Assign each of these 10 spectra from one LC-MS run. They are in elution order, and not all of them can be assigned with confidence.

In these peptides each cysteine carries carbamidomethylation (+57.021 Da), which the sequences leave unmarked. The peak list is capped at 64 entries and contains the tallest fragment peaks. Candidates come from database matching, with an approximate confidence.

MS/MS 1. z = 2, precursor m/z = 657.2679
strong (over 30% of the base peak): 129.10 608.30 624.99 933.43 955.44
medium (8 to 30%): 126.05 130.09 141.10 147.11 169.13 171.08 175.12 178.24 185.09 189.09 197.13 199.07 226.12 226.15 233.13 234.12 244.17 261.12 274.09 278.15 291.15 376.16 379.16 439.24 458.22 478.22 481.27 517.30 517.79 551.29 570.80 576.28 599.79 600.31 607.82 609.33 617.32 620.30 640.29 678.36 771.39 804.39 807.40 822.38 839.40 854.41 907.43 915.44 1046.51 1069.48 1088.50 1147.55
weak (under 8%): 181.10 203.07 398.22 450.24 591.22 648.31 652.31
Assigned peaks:
- y(1)+ +K, 147.11
- y(2)+ +M, 278.15
- y(4)+ +TA, 450.24
- y(7)+ +PSH, 771.39
- b(2)+ +M(ox)L, 261.12
- b(3)+ +D, 376.16
- y(1)-H2O+, 129.10
- y(1)-NH3+, 130.09
- y(9)-H3PO4+, 955.44
- y(9)-H3PO4++, 478.22
- b(2)-CH4SO+, 197.13
- a(2)+, 233.13
Sequence: M(ox)LDS(ph)PSHTAMK
Reliability: 98%
Bond coverage: 6 of 10
Precursor neutral mass: 1312.521 Da

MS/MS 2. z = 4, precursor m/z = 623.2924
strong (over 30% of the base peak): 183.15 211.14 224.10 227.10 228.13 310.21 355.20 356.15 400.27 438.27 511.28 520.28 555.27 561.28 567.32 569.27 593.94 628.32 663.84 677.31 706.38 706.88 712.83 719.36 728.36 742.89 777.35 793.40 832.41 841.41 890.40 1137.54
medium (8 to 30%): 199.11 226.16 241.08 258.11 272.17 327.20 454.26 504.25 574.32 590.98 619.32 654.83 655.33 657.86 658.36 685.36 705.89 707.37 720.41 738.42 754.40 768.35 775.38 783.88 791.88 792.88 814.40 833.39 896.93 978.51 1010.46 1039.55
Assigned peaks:
- y(3)+ +PRK, 400.27
- y(9)++, 569.27
- y(11)++ +SE, 677.31
- y(12)++ +A, 712.83
- y(13)++ +E, 777.35
- y(15)++ +PE, 890.40
- y(15)+++, 593.94
- b(4)+, 355.20
- b(5)+ +V, 454.26
- y(9)-H3PO4+, 1039.55
- y(9)-H3PO4++, 520.28
- y(11)-H3PO4++, 628.32
- y(12)-H3PO4++, 663.84
- y(13)-H3PO4++, 728.36
- y(13)-H2O++, 768.35
- y(14)-H3PO4++, 792.88
- y(15)-H3PO4++, 841.41
- b(3)-H2O+, 224.10
- a(4)+, 327.20
- internal PIV, 310.21
- internal EPE, 356.15
- internal PIVQ, 438.27
- internal PIVQE, 567.32
Sequence: GSPIVQEPEEASEPKEESS(ph)PRK
Reliability: 85%
Runners-up: GSPIVQEPEEASEPKEES(ph)SPRK (15%)
Too few site-determining ions to place the modification firmly.
Bond coverage: 8 of 21
Precursor neutral mass: 2489.140 Da

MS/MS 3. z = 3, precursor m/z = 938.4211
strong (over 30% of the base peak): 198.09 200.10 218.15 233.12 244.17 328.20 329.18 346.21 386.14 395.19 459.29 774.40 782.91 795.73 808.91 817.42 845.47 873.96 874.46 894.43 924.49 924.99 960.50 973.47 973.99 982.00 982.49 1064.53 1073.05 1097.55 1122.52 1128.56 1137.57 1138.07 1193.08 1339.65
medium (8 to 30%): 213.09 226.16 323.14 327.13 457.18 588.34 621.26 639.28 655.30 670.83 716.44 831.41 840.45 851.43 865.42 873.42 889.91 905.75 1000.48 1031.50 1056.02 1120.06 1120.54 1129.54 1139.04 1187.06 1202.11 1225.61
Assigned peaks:
- y(2)+ +AK, 218.15
- y(3)+ +Q, 346.21
- y(4)+ +L, 459.29
- y(5)+ +E, 588.34
- y(6)+ +K, 716.44
- y(7)+ +E, 845.47
- y(8)+ +D, 960.50
- y(9)+ +H, 1097.55
- y(10)+ +Q, 1225.61
- y(11)+ +N, 1339.65
- y(13)++ +PK, 782.91
- y(16)++ +TIS(ph), 973.47
- y(3)-H2O+, 328.20
- y(3)-NH3+, 329.18
- y(13)-NH3++, 774.40
- y(14)-H3PO4++, 817.42
- y(15)-H3PO4++, 873.96
- y(16)-H3PO4++, 924.49
- y(17)-H3PO4++, 982.00
- b(3)-H2O+, 198.09
- b(4)-NH3+, 327.13
- b(7)-H3PO4+, 655.30
- p-H3PO4+++, 905.75
- internal AQ, 200.10
- internal PK, 226.16
- y(15)-H3PO4++ iso1, 874.46
- y(16)-H3PO4++ iso1, 924.99
- y(17)-H3PO4++ iso1, 982.49
Sequence: GSAQES(ph)LDTIS(ph)PKNQHDEKELQAK
Reliability: 90%
Runners-up: GS(ph)AQESLDTIS(ph)PKNQHDEKELQAK (10%)
Too few site-determining ions to place the modification firmly.
Bond coverage: 12 of 23
Precursor neutral mass: 2812.241 Da

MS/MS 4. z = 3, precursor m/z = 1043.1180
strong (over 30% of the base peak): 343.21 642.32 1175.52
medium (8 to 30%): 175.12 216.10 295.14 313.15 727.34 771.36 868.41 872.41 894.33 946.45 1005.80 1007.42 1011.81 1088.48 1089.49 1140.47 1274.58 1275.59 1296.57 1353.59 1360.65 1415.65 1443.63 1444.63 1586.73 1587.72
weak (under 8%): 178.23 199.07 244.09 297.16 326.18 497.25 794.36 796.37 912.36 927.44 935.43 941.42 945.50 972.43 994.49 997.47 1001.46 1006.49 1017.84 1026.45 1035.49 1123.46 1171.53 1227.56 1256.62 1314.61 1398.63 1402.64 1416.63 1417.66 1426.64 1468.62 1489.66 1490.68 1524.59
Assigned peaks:
- y(1)+ +R, 175.12
- y(3)+ +PA, 343.21
- y(6)+ +PSD, 642.32
- y(7)+ +E, 771.36
- y(8)+ +T, 872.41
- y(9)+ +E, 1001.46
- y(10)+ +S, 1088.48
- y(11)+ +S, 1175.52
- y(12)+ +V, 1274.58
- y(13)+ +Q, 1402.64
- y(14)+ +S, 1489.66
- y(15)+ +P, 1586.73
- y(3)-NH3+, 326.18
- y(6)-NH3++, 313.15
- b(5)-H3PO4+, 497.25
- b(7)-H3PO4+, 727.34
- b(8)-H2O+, 894.33
- b(9)-H2O+, 1007.42
- b(12)-H3PO4+, 1227.56
- b(13)-H3PO4+, 1314.61
- b(14)-H3PO4+, 1443.63
- b(14)-NH3+, 1524.59
- b(28)-NH3++, 1468.62
- internal SQ, 216.10
- internal DQ, 244.09
- y(10)+ iso1, 1089.49
- y(12)+ iso1, 1275.59
Sequence: RAAS(ph)ETESLDQGSEPSQVSSETEPSDPAR
Reliability: 70%
Runners-up: RAASET(ph)ESLDQGSEPSQVSSETEPSDPAR (25%)
Too few site-determining ions to place the modification firmly.
Precursor neutral mass: 3126.332 Da

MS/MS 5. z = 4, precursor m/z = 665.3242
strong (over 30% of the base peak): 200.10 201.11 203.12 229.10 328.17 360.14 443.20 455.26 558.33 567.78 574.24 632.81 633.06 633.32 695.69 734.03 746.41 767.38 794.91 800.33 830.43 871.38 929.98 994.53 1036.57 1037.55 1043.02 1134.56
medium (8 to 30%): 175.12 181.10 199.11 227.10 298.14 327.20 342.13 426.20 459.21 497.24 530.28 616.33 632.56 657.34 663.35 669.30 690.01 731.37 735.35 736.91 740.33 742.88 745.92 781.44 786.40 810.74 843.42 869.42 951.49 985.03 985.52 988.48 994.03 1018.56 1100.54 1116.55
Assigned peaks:
- y(5)+, 558.33
- y(10)+, 1134.56
- y(10)++, 567.78
- y(14)++, 794.91
- y(14)+++, 530.28
- y(15)++ +A, 830.43
- y(17)++ +AQ, 929.98
- y(19)++ +PE, 1043.02
- y(19)+++, 695.69
- y(20)++ +D, 1100.54
- y(20)+++, 734.03
- y(23)++++ +PMV, 632.56
- b(2)+ +MP, 229.10
- b(3)+ +M, 360.14
- b(4)+ +V, 459.21
- b(5)+ +D, 574.24
- b(7)+ +PE, 800.33
- b(8)+ +A, 871.38
- y(10)-H3PO4+, 1036.57
- y(10)-H2O+, 1116.55
- y(14)-H3PO4++, 745.92
- y(14)-NH3++, 786.40
- y(15)-H3PO4++, 781.44
- y(19)-H3PO4++, 994.03
- b(3)-H2O+, 342.13
- a(2)+, 201.11
- internal PT-H2O, 181.10
- internal PT, 199.11
- internal AQ, 200.10
- internal PE, 227.10
- internal PEA, 298.14
- internal PTK, 327.20
- internal PMV, 328.17
- internal PEAQ, 426.20
- internal PMVD, 443.20
- internal PTKQ, 455.26
- internal PEAQA, 497.24
- y(23)++++ iso1, 632.81
- y(23)++++ iso2, 633.06
- y(23)++++ iso3, 633.32
- y(19)-H3PO4++ iso1, 994.53
Sequence: MPMVDPEAQAPTKQPPKSS(ph)PNTVK
Reliability: 70%
Runners-up: MPMVDPEAQAPTKQPPKS(ph)SPNTVK (15%)
Too few site-determining ions to place the modification firmly.
Precursor neutral mass: 2657.268 Da

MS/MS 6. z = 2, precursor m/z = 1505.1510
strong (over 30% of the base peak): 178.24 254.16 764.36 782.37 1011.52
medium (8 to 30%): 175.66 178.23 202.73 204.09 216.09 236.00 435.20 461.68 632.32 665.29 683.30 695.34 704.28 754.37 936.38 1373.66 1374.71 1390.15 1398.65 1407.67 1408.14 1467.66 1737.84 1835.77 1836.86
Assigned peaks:
- y(4)+, 435.20
- y(9)+, 936.38
- y(13)+, 1373.66
- b(7)+, 683.30
- b(8)+ +V, 782.37
- y(17)-H3PO4+, 1737.84
- b(7)-H2O+, 665.29
- b(8)-H2O+, 764.36
- a(8)+, 754.37
Sequence: SPPDQSAVPNT(ph)PPST(ph)PVKLEEAGDGCAK
Reliability: 40%
Runners-up: SPPDQSAVPNT(ph)PPS(ph)TPVKLEEAGDGCAK (15%)
Too few site-determining ions to place the modification firmly.
Precursor neutral mass: 3008.287 Da

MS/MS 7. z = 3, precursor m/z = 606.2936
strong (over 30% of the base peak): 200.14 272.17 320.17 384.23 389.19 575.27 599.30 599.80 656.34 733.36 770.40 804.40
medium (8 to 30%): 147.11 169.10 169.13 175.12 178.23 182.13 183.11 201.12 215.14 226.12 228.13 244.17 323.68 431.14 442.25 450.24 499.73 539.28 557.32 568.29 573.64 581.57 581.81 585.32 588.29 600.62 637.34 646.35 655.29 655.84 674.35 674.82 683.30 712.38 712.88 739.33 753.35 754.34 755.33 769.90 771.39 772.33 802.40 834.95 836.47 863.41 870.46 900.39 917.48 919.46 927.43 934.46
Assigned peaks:
- y(1)+ +K, 147.11
- y(5)+, 539.28
- y(7)+ +GH, 733.36
- y(8)+ +A, 804.40
- y(9)+ +L, 917.48
- b(2)+ +RY, 320.17
- b(5)+ +S(ph)WV, 772.33
- b(6)+ +Q, 900.39
- y(9)-H2O++, 450.24
- b(3)-H3PO4+, 389.19
- b(4)-H3PO4+, 575.27
- b(5)-H3PO4+, 674.35
- b(6)-H3PO4+, 802.40
- b(13)-H2O++, 753.35
- p-H3PO4+++, 573.64
- p-NH3+++, 600.62
Sequence: RYS(ph)WVQLAGHTGSFK
Reliability: 99%
Bond coverage: 7 of 14
Precursor neutral mass: 1815.859 Da

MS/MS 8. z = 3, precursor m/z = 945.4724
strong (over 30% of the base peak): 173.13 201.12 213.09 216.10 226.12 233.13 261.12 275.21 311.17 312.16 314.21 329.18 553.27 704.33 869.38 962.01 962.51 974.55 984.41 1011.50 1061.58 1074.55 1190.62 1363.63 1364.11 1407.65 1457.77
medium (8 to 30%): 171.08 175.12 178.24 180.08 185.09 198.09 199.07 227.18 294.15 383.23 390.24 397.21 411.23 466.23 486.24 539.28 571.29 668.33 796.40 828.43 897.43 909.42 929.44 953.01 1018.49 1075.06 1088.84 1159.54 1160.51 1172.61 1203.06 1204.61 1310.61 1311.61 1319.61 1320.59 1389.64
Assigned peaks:
- y(2)+ +KK, 275.21
- y(3)+ +D, 390.24
- y(9)+, 974.55
- y(10)+ +S, 1061.58
- y(11)+ +E, 1190.62
- y(14)+ +PGI, 1457.77
- b(2)+ +QS, 216.10
- b(3)+ +L, 329.18
- y(11)-H2O+, 1172.61
- y(16)-H3PO4++, 828.43
- y(19)-H3PO4++, 962.01
- y(21)-H3PO4++, 1074.55
- y(23)-H3PO4++, 1204.61
- b(2)-H2O+, 198.09
- b(2)-NH3+, 199.07
- b(3)-H2O+, 311.17
- b(3)-NH3+, 312.16
- b(5)-H2O+, 571.29
- b(6)-H2O+, 668.33
- b(7)-H2O+, 796.40
- internal PGLE, 397.21
- internal PYPQ, 486.24
- y(19)-H3PO4++ iso1, 962.51
Sequence: QSLPYPQPGLES(ph)PGIESPTSSVLDKK
Reliability: 90%
Bond coverage: 8 of 25
Precursor neutral mass: 2833.395 Da

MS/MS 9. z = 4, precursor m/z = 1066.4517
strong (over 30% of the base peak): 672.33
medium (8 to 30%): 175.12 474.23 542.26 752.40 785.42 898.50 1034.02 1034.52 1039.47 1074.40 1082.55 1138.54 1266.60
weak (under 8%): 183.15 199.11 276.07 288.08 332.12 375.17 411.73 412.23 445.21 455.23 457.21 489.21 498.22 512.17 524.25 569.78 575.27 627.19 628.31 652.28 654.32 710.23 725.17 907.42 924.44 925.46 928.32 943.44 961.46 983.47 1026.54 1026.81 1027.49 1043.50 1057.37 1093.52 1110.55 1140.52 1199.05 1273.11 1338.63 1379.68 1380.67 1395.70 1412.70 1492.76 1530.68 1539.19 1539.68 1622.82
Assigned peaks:
- y(1)+ +R, 175.12
- y(4)+ +PSD, 474.23
- y(5)+ +T, 575.27
- y(6)+ +P, 672.33
- y(7)+ +L, 785.42
- y(8)+ +L, 898.50
- y(9)+ +Q, 1026.54
- y(13)+, 1412.70
- y(15)+ +PI, 1622.82
- y(19)++, 1034.02
- y(20)++ +P, 1082.55
- b(2)+ +DC, 276.07
- b(8)+, 1074.40
- y(4)-NH3+, 457.21
- y(6)-H2O+, 654.32
- y(12)-NH3+, 1338.63
- y(13)-NH3+, 1395.70
- b(8)-NH3+, 1057.37
- internal PT, 199.11
- internal GDD, 288.08
- internal PYN, 375.17
- internal PPYS, 445.21
- internal PPPY, 455.23
- internal PIGDD, 498.22
- internal PPPYS, 542.26
- internal PYNNY, 652.28
- internal PDS(ph)DDD, 725.17
- y(19)++ iso1, 1034.52
Sequence: DCFPYNNYPDS(ph)DDDTEAPPPYSPIGDDVQLLPTPSDR
Reliability: 50%
Runners-up: DCFPYNNYPDSDDDT(ph)EAPPPYSPIGDDVQLLPTPSDR (35%)
Too few site-determining ions to place the modification firmly.
Precursor neutral mass: 4261.778 Da

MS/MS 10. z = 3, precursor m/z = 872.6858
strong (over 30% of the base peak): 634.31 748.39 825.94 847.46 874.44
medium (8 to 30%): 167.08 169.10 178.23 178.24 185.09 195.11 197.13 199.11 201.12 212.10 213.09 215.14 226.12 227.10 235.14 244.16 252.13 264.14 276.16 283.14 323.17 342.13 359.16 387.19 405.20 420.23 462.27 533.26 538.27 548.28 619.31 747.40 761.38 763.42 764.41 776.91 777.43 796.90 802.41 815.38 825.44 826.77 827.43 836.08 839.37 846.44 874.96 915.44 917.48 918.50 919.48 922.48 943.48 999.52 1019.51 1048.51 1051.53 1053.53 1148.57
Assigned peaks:
- y(2)+ +EK, 276.16
- y(3)+ +E, 405.20
- y(5)+ +GA, 533.26
- y(6)+ +T, 634.31
- y(7)+ +L, 747.40
- y(8)+ +V, 846.44
- y(9)+ +A, 917.48
- y(3)-H2O+, 387.19
- a(2)+, 235.14
Sequence: YVEDTDGS(ph)S(ph)PEDLMAVLTGAEEK
Reliability: 55%
Runners-up: YVEDT(ph)DGSS(ph)PEDLMAVLTGAEEK (25%); YVEDT(ph)DGS(ph)SPEDLMAVLTGAEEK (5%)
Too few site-determining ions to place the modification firmly.
Precursor neutral mass: 2615.036 Da

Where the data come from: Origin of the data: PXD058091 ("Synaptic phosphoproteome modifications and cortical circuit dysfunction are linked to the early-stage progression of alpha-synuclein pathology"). The sample comes from Mus musculus. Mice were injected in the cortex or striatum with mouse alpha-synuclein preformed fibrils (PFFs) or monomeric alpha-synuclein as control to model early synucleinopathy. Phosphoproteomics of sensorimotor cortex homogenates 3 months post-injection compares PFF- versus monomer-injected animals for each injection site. Enzymatic digestion was performed using trypsin. Setup: Orbitrap Fusion Lumos, HCD.